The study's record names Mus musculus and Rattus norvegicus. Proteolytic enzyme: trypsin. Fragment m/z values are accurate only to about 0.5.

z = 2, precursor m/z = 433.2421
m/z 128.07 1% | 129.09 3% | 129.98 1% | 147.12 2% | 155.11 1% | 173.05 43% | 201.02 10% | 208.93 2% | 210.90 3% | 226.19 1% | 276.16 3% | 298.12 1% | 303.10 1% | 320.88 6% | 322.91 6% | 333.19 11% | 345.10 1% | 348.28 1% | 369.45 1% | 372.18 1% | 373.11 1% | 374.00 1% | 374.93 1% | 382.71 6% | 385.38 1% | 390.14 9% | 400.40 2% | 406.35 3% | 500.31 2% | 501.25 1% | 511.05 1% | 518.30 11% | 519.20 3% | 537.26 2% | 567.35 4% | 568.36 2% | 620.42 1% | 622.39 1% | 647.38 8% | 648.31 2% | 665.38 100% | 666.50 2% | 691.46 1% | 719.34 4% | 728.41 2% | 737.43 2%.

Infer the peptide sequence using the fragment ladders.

Precursor record: m/z 433.2421 | charge 2+ | neutral mass 864.470 Da.

Here is the y series, read from the C-terminus and starting from water plus a proton (19.018):
y2 276.16: +257.14 = tentatively A + W, or C(+57.02) + P, or E + K/Q, or R + T, order unknown
y3 390.14: +113.98 = N
y4 518.30: +128.16 = K/Q
y5 665.38: +147.08 = F
End of the y ladder to MH+: 200.10 = tentatively A + E, or L/I + S, or T + V, order unknown

b ladder, starting at 1.007 for a proton, read from the N-terminus:
b2 201.02: +200.01 = tentatively A + E, or L/I + S, or T + V, order unknown
b? 719.34: +518.32 = an unassigned stretch
MH+ minus water minus the last b ion: 128.13 = K/Q

b 719.34 plus y 276.16 differs from the neutral mass plus two protons by 129.02 = E

Sequence with mass gaps: <200.01>F(K/Q)NE(K/Q).

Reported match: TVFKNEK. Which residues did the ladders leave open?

TV accounts for the 200.01 gap (calc. 200.116).
Total: 864.471 Da calculated, 864.470 Da from the precursor.

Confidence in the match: 0.99
Fragment matches:
129.09,y1-18
173.05,a2
201.02,b2
276.16,y2
333.19,y5^2
382.71,y6^2
390.14,y3
518.30,y4
519.20,y4 iso1
647.38,y5-18
665.38,y5
666.50,y5 iso1
719.34,b6